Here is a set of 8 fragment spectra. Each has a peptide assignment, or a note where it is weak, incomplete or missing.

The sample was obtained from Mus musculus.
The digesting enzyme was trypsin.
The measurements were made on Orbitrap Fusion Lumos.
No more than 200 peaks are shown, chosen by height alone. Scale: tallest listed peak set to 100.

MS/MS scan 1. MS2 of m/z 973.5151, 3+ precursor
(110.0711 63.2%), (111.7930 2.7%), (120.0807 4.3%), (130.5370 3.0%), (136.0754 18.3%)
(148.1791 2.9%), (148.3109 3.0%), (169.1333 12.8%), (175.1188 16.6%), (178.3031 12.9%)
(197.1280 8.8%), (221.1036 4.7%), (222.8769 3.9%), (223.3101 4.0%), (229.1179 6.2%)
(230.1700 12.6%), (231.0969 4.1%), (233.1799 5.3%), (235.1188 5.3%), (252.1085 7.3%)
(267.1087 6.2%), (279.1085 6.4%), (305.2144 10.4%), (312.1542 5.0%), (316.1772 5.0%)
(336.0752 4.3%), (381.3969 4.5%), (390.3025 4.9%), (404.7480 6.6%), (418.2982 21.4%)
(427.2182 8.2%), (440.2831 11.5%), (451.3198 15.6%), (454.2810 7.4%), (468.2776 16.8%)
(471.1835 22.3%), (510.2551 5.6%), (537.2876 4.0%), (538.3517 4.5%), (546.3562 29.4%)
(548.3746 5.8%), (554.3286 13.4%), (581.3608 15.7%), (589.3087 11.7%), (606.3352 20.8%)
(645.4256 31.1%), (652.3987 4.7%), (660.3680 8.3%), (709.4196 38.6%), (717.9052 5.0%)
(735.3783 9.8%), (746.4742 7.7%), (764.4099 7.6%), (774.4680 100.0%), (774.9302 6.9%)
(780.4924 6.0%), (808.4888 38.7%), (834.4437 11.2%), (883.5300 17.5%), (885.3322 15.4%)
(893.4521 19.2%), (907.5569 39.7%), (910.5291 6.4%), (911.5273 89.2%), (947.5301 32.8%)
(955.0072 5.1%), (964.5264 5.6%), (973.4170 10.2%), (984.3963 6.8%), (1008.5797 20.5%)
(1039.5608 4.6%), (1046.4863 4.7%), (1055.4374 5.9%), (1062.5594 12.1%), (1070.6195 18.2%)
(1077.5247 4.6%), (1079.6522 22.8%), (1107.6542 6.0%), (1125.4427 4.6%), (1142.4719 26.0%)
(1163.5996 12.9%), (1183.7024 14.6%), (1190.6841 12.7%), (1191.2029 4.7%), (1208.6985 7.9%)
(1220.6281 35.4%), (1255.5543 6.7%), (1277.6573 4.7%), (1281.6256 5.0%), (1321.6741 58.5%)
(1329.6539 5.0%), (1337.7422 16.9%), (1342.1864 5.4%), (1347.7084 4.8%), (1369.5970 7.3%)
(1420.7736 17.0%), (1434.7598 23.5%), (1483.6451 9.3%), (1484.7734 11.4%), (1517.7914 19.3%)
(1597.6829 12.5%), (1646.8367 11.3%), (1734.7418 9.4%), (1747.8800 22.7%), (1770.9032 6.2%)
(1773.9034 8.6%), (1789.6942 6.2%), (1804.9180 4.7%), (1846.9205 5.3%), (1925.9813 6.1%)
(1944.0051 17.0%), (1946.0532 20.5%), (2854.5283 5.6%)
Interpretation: [+304.2071]-LQVEHPVTEM[+15.9949]ITGTDLVEW[+3.9949]QLR
Confidence in the match: 0.85
Other possibilities: other (0.15)
Ion assignments:
* 110.0711 = imm. H
* 169.1333 = int. PV-CO
* 175.1188 = y1
* 197.1280 = int. PV
* 229.1179 = int. VE
* 231.0969 = int. TE
* 235.1188 = int. HP
* 267.1087 = int. EH
* 305.2144 = cleaved tag
* 390.3025 = a1
* 418.2982 = b1
* 427.2182 = int. PVTE
* 546.3562 = b2
* 554.3286 = b7^2
* 589.3087 = y4-NH3
* 606.3352 = y4
* 645.4256 = b3
* 660.3680 = b9-H2O^2
* 735.3783 = y5
* 746.4742 = a4
* 774.4680 = b4
* 834.4437 = y6
* 883.5300 = a5
* 911.5273 = b5
* 947.5301 = y7
* 1008.5797 = b6
* 1062.5594 = y8
* 1079.6522 = a7
* 1107.6542 = b7
* 1163.5996 = y9
* 1190.6841 = b8-H2O
* 1208.6985 = b8
* 1220.6281 = y10
* 1321.6741 = y11
* 1337.7422 = b9
* 1420.7736 = b10-CH4SO
* 1434.7598 = y12
* 1484.7734 = b10
* 1517.7914 = y13-CH4SO
* 1646.8367 = y14-CH4SO
* 1747.8800 = y15-CH4SO
* 1944.0051 = y17-CH4SO

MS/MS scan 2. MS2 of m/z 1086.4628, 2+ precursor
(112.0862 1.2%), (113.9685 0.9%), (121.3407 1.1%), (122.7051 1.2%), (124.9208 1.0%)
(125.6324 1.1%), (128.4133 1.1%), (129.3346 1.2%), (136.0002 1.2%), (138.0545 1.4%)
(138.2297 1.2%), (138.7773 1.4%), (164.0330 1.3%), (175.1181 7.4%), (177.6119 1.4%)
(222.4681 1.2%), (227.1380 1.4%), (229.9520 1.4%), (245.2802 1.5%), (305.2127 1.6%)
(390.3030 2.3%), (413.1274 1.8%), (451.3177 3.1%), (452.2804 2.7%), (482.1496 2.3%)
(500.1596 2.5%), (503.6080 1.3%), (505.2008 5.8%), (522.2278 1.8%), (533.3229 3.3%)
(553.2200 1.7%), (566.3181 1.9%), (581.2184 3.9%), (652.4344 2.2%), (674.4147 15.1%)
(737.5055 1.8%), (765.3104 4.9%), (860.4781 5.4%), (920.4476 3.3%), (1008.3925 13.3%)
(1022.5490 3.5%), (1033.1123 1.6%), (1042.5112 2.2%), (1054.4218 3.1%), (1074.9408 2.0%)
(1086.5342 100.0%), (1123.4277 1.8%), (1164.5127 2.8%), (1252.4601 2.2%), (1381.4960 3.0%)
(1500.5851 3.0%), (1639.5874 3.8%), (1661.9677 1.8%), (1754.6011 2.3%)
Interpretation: [+304.2071]-LDEEEEDNEGGEW[+31.9898]ER
Confidence in the match: 0.90
Other possibilities: none in contention
Ion assignments:
* 112.0862 = imm. R-NH3
* 175.1181 = y1
* 305.2127 = cleaved tag
* 390.3030 = a1
* 505.2008 = y3-NH3
* 522.2278 = y3
* 533.3229 = b2
* 765.3104 = y6
* 920.4476 = b5
* 1008.3925 = y8
* 1123.4277 = y9
* 1164.5127 = b7
* 1252.4601 = y10
* 1381.4960 = y11
* 1639.5874 = y13
* 1754.6011 = y14

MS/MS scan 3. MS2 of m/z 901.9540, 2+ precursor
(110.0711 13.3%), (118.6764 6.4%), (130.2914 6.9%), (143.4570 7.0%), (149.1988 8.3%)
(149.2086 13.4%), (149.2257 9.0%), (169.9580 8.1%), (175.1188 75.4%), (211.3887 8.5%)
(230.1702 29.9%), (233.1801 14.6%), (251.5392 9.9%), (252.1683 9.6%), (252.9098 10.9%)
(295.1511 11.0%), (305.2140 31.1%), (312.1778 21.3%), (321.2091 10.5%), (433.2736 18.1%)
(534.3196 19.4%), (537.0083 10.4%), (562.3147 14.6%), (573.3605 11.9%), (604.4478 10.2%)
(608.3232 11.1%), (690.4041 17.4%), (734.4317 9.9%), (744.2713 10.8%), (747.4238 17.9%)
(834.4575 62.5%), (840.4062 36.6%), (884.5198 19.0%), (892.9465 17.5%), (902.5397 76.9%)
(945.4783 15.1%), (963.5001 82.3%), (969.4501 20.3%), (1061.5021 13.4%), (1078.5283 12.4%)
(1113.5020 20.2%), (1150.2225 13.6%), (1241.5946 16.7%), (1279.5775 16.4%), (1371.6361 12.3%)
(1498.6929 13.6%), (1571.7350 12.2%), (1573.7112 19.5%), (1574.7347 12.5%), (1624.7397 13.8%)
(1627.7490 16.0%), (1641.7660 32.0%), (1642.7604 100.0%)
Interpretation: [+304.2071]-QEYDESGPS[-18.0106]IVHR
Confidence in the match: 0.85
Other possibilities: other (0.15)
Ion assignments:
* 110.0711 = imm. H
* 175.1188 = y1
* 295.1511 = y2-NH3
* 305.2140 = cleaved tag
* 312.1778 = y2
* 433.2736 = b1
* 534.3196 = a2
* 562.3147 = b2
* 690.4041 = y6
* 747.4238 = y7
* 834.4575 = y8
* 840.4062 = b4
* 892.9465 = precursor-H2O^2
* 963.5001 = y9
* 969.4501 = b5
* 1061.5021 = y10-NH3
* 1078.5283 = y10
* 1113.5020 = b7
* 1241.5946 = y11
* 1279.5775 = b9

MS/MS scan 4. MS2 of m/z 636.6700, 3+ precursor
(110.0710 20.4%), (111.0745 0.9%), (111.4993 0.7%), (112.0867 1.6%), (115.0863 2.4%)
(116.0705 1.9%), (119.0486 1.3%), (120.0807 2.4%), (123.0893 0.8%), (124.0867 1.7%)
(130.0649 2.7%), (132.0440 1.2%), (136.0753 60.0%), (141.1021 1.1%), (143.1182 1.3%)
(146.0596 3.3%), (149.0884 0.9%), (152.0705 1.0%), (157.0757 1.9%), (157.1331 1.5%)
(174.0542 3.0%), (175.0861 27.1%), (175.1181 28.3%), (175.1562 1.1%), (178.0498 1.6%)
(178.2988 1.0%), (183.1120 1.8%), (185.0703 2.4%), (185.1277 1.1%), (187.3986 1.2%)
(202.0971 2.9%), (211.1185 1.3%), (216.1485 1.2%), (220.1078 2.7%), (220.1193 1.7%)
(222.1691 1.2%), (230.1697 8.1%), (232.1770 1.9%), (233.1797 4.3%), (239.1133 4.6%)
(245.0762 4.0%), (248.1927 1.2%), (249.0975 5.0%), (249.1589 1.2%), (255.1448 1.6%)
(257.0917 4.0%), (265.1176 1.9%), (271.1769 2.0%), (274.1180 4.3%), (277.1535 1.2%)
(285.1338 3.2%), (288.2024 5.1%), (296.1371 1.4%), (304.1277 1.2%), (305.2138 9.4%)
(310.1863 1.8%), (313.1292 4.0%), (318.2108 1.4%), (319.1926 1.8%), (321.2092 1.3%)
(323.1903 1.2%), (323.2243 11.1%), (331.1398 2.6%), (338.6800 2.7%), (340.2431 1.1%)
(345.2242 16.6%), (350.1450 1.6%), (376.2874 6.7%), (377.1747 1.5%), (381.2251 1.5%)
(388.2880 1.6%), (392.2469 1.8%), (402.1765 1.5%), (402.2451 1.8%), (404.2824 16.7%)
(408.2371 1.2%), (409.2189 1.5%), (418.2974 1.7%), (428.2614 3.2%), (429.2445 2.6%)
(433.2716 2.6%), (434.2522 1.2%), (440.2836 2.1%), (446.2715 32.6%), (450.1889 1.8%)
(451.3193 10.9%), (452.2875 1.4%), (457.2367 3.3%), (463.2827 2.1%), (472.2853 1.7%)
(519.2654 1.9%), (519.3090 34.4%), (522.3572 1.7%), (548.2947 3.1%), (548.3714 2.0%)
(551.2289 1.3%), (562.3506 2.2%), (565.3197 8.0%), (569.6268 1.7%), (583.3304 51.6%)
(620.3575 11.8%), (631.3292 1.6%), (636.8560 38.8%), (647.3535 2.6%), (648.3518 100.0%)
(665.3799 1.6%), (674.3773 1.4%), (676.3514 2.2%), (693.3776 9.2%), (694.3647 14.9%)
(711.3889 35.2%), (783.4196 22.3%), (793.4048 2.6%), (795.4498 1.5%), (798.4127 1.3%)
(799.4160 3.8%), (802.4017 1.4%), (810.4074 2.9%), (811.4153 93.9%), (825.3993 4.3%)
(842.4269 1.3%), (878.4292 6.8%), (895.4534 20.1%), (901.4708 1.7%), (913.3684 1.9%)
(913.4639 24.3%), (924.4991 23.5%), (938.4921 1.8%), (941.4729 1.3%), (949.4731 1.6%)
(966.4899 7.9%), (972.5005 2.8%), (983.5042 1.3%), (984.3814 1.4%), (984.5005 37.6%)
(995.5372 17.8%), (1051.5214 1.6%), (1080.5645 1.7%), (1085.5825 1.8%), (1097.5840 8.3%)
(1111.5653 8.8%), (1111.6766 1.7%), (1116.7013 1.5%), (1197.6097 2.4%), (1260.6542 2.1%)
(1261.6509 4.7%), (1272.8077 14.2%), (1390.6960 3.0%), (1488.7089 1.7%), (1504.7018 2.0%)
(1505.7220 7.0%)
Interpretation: [+304.2071]-VDEYLAW[+15.9949]QHTGLR
Confidence in the match: 0.90
Other possibilities: none in contention
Ion assignments:
* 110.0710 = imm. H
* 111.0745 = imm. H isotope
* 112.0867 = imm. R-NH3
* 136.0753 = imm. Y
* 157.1331 = int. LA-CO
* 175.1181 = y1
* 185.1277 = int. LA
* 211.1185 = int. HT-CO
* 239.1133 = int. HT
* 245.0762 = int. DE
* 249.1589 = int. YL-CO
* 271.1769 = y2-NH3
* 274.1180 = int. AW[+15.9949]
* 277.1535 = int. YL
* 288.2024 = y2
* 296.1371 = int. HTG
* 305.2138 = cleaved tag
* 331.1398 = int. W[+15.9949]Q
* 345.2242 = y3
* 376.2874 = a1
* 402.1765 = int. AW[+15.9949]Q
* 404.2824 = b1
* 409.2189 = int. HTGL
* 428.2614 = y4-H2O
* 429.2445 = y4-NH3
* 446.2715 = y4
* 457.2367 = y7^2
* 519.3090 = b2
* 565.3197 = y5-H2O
* 583.3304 = y5
* 620.3575 = a3
* 648.3518 = b3
* 693.3776 = y6-H2O
* 694.3647 = y6-NH3
* 711.3889 = y6
* 783.4196 = a4
* 793.4048 = b4-H2O
* 811.4153 = b4
* 895.4534 = y7-H2O
* 913.4639 = y7
* 924.4991 = b5
* 966.4899 = y8-H2O
* 984.5005 = y8
* 995.5372 = b6
* 1080.5645 = y9-NH3
* 1097.5840 = y9
* 1197.6097 = b7
* 1260.6542 = y10

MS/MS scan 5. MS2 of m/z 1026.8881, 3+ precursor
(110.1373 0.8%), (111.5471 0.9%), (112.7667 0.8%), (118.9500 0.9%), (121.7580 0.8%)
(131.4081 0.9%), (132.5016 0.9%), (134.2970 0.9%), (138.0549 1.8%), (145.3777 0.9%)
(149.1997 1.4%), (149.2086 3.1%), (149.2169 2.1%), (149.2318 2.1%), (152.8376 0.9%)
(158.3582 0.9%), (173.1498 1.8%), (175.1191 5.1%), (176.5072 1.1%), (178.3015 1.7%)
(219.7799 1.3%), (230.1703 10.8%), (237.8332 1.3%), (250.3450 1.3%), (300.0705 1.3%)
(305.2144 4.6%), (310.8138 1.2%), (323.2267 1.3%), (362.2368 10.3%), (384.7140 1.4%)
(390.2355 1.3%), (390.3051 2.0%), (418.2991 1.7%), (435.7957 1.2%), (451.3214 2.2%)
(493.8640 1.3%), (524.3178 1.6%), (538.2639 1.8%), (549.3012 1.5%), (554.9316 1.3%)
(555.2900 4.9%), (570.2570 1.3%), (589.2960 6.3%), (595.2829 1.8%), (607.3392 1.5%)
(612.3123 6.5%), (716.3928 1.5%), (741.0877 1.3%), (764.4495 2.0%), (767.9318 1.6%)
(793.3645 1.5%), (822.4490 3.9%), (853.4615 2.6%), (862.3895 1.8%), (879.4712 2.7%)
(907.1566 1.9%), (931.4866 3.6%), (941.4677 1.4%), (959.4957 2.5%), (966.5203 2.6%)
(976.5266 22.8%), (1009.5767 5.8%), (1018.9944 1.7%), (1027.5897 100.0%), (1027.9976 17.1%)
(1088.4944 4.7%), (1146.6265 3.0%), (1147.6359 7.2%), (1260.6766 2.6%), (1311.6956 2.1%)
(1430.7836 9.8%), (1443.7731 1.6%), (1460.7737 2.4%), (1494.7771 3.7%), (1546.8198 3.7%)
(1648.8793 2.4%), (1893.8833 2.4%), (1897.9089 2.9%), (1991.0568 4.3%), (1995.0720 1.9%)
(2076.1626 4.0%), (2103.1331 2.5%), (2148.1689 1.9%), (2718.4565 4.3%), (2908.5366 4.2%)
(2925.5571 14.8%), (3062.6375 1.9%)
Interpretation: [+304.2071]-GPP[+15.9949]GSAGSP[+15.9949]GK[+304.2071]DGLNGLPGPIGP[+15.9949]P[+15.9949]GPR
Confidence in the match: 0.35
Other possibilities: [+304.2071]-GPP[+15.9949]GSAGSP[+15.9949]GK[+304.2071]DGLNGLPGPIGPP[+15.9949]GP[+15.9949]R (0.35); other (0.30)
The doubt is over which residue is modified.
Ion assignments, taking the likeliest candidate:
* 175.1191 = y1
* 305.2144 = cleaved tag
* 362.2368 = b1
* 538.2639 = y5-NH3
* 555.2900 = y5
* 595.2829 = y6-NH3
* 612.3123 = y6
* 716.3928 = b5
* 822.4490 = y8
* 853.4615 = b13^2
* 879.4712 = y9
* 931.4866 = b8
* 959.4957 = y10-NH3
* 976.5266 = y10
* 1146.6265 = y12
* 1260.6766 = y13
* 1430.7836 = y15
* 1443.7731 = b26-H2O^2
* 1648.8793 = b12
* 2103.1331 = b17
* 2148.1689 = y19

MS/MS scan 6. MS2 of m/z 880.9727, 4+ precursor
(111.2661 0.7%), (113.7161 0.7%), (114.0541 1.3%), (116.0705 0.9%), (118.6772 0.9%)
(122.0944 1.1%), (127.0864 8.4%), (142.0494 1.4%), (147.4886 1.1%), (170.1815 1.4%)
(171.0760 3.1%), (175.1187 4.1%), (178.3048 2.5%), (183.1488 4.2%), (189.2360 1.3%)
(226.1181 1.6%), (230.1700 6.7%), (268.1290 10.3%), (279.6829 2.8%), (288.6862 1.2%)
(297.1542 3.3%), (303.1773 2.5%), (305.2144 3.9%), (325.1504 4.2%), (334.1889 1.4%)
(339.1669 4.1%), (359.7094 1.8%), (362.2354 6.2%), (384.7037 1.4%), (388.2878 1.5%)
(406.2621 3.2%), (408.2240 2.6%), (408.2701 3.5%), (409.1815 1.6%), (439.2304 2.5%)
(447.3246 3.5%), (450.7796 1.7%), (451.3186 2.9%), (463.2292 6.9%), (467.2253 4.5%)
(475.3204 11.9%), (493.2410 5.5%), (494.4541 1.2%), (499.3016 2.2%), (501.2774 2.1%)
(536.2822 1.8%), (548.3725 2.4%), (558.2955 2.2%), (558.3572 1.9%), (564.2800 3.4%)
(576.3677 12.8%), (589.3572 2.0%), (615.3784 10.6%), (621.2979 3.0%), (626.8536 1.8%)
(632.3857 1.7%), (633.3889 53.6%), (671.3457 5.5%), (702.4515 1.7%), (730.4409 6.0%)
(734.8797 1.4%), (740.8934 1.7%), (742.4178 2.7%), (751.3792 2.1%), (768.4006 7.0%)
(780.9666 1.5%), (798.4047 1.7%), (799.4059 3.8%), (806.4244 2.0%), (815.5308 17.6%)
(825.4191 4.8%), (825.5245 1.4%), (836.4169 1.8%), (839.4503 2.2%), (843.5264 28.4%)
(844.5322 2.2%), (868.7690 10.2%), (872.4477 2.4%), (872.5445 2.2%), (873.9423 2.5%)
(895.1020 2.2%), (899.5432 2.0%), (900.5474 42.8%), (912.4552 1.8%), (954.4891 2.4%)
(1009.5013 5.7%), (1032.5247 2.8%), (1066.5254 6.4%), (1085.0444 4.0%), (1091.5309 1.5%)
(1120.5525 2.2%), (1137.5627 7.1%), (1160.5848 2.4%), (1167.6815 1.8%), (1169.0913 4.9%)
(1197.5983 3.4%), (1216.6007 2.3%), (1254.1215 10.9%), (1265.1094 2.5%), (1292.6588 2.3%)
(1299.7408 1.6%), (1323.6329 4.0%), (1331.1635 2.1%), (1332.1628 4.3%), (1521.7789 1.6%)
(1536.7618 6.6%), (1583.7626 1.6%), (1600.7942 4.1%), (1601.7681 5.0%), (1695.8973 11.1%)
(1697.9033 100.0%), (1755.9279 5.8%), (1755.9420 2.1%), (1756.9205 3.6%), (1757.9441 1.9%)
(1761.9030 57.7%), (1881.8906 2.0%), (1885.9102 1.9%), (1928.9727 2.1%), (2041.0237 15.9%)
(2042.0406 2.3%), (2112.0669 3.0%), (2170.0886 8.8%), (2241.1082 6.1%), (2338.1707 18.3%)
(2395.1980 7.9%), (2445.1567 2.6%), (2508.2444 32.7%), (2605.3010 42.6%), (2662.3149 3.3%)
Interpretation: [+304.2071]-GLTGPIGPP[+15.9949]GPAGANGEK[+304.2071]GEVGPPGPSGSTGAR
Confidence in the match: 0.25
Other possibilities: [+304.2071]-GLTGPIGPPGPAGANGEK[+304.2071]GEVGPP[+15.9949]GPSGSTGAR (0.10); other (0.65)
The doubt is over which residue is modified.
Ion assignments, taking the likeliest candidate:
* 175.1187 = y1
* 226.1181 = int. GPA
* 268.1290 = int. GPP[+15.9949]
* 297.1542 = int. PAGA
* 303.1773 = y3
* 305.2144 = cleaved tag
* 325.1504 = int. GPP[+15.9949]G
* 339.1669 = int. P[+15.9949]GPA
* 362.2354 = b1
* 447.3246 = a2
* 467.2253 = int. P[+15.9949]GPAGA
* 475.3204 = b2
* 493.2410 = int. PP[+15.9949]GPAG
* 548.3725 = a3
* 558.3572 = b3-H2O
* 576.3677 = b3
* 615.3784 = b4-H2O
* 633.3889 = b4
* 702.4515 = a5
* 730.4409 = b5
* 815.5308 = a6
* 843.5264 = b6
* 844.5322 = b6 isotope
* 900.5474 = b7
* 1085.0444 = y21-NH3^2
* 1169.0913 = y23-NH3^2
* 1197.5983 = y24-NH3^2
* 1254.1215 = y25-NH3^2
* 1331.1635 = y27-NH3^2
* 2041.0237 = y19-NH3
* 2042.0406 = y19-NH3 isotope
* 2112.0669 = y20-NH3

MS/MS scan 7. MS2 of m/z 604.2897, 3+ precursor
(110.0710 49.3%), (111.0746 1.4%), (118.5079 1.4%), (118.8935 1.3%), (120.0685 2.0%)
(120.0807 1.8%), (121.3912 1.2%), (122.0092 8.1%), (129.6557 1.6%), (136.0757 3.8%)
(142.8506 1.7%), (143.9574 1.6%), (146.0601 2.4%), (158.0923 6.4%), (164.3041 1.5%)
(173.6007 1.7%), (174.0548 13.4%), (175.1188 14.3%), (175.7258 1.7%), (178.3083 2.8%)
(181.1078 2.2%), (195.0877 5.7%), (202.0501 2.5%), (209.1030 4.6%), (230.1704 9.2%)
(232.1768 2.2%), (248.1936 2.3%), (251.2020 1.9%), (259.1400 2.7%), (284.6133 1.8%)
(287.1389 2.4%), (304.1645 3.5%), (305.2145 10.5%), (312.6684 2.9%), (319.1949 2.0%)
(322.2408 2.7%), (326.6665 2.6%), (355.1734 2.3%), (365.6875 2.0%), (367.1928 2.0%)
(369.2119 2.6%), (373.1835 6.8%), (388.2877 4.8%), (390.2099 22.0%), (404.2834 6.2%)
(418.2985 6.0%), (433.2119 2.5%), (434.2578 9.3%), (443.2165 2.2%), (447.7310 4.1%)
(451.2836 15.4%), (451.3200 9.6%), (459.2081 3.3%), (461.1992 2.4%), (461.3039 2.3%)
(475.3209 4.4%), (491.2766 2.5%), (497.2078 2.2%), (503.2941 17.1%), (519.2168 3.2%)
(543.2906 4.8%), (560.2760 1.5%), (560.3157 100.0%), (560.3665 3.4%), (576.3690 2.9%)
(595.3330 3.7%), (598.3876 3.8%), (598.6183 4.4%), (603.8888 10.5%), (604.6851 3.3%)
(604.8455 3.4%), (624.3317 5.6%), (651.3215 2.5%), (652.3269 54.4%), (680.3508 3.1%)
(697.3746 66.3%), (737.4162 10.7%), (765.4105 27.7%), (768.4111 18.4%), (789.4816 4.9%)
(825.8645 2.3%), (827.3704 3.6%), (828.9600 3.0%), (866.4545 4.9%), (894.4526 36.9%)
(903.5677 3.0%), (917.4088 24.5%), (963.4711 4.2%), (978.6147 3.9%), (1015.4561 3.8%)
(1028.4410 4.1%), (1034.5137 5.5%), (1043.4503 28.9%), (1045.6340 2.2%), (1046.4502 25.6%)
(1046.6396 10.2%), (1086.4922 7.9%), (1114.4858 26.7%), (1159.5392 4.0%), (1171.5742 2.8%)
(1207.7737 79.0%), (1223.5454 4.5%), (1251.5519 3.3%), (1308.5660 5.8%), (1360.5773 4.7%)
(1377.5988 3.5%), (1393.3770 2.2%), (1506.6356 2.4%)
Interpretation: [+304.2071]-EW[+31.9898]IEC[+45.9877]AHGIGGTR
Confidence in the match: 0.40
Other possibilities: other (0.60)
Ion assignments:
* 110.0710 = imm. H
* 111.0746 = imm. H isotope
* 158.0923 = y1-NH3
* 175.1188 = y1
* 181.1078 = int. AH-CO
* 195.0877 = int. HG
* 209.1030 = int. AH
* 259.1400 = y2-NH3
* 305.2145 = cleaved tag
* 373.1835 = y4-NH3
* 390.2099 = y4
* 434.2578 = b1
* 459.2081 = y9^2
* 503.2941 = y5
* 543.2906 = y6-NH3
* 560.3157 = y6
* 598.6183 = precursor-NH3^3
* 624.3317 = a2
* 652.3269 = b2
* 680.3508 = y7-NH3
* 697.3746 = y7
* 737.4162 = a3
* 765.4105 = b3
* 768.4111 = y8
* 866.4545 = a4
* 894.4526 = b4
* 917.4088 = y9
* 1015.4561 = a5
* 1028.4410 = y10-H2O
* 1043.4503 = b5
* 1046.4502 = y10
* 1086.4922 = a6
* 1114.4858 = b6
* 1159.5392 = y11
* 1223.5454 = a7
* 1251.5519 = b7
* 1308.5660 = b8
* 1360.5773 = y12-NH3
* 1377.5988 = y12

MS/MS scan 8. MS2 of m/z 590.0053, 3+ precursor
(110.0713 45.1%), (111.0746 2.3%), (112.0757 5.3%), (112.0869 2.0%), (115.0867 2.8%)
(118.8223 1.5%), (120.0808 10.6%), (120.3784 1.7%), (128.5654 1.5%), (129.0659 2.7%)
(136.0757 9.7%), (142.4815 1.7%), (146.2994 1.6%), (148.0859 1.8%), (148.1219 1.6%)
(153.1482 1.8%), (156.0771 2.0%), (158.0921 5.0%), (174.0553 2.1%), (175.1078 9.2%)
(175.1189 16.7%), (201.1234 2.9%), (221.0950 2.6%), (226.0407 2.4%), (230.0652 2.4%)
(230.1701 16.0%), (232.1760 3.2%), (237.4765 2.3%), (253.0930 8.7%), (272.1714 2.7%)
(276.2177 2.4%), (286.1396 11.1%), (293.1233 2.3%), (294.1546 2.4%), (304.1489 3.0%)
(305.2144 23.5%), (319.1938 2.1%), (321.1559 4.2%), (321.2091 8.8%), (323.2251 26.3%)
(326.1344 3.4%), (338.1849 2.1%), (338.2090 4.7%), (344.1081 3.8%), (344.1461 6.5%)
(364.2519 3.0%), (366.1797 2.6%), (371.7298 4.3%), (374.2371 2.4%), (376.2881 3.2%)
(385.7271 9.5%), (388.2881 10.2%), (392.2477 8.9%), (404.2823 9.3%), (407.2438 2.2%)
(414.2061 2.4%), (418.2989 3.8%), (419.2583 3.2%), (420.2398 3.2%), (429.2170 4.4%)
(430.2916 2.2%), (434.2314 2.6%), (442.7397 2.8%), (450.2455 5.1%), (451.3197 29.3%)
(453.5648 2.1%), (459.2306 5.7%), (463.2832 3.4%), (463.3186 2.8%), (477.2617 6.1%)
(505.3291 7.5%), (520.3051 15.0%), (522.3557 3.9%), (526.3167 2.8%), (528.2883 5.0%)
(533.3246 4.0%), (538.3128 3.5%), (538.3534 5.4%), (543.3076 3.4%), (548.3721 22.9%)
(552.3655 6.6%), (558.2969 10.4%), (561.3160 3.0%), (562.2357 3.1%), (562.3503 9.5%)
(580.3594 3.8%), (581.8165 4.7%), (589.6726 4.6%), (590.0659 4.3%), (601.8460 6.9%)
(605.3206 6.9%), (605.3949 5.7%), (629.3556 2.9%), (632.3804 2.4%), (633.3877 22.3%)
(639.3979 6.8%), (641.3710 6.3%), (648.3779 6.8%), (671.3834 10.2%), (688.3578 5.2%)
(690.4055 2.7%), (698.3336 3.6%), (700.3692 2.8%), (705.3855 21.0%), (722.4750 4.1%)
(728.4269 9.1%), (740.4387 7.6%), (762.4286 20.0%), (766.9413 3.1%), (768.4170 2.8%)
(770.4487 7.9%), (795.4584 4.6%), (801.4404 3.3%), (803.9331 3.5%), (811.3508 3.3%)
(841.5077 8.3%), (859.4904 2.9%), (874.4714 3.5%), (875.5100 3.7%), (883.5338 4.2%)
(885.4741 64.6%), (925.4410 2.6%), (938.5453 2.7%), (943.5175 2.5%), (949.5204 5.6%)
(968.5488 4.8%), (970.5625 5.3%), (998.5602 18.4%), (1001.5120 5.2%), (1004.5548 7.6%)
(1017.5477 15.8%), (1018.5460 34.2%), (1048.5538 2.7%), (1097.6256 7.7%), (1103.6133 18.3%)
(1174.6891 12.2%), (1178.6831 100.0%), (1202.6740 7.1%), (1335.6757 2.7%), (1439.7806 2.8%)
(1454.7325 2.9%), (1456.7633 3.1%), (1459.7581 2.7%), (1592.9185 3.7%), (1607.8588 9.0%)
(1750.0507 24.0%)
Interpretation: [+304.2071]-SQIHDIVLVGGS[-18.0106]TR
Confidence in the match: 0.55
Other possibilities: [+304.2071]-SQIHDIVLVGGST[-18.0106]R (0.30); other (0.15)
The doubt is over which residue is modified.
Ion assignments, taking the likeliest candidate:
* 110.0713 = imm. H
* 111.0746 = imm. H isotope
* 112.0869 = imm. R-NH3
* 158.0921 = y1-NH3
* 175.1189 = y1
* 305.2144 = cleaved tag
* 364.2519 = a1
* 366.1797 = int. IHD
* 385.7271 = b4^2
* 392.2477 = b1
* 434.2314 = b5-H2O^2
* 459.2306 = y5
* 520.3051 = b2
* 558.2969 = y6
* 605.3949 = a3
* 633.3877 = b3
* 671.3834 = y7
* 770.4487 = b4
* 883.5338 = y9
* 885.4741 = b5
* 970.5625 = a6
* 998.5602 = b6
* 1097.6256 = b7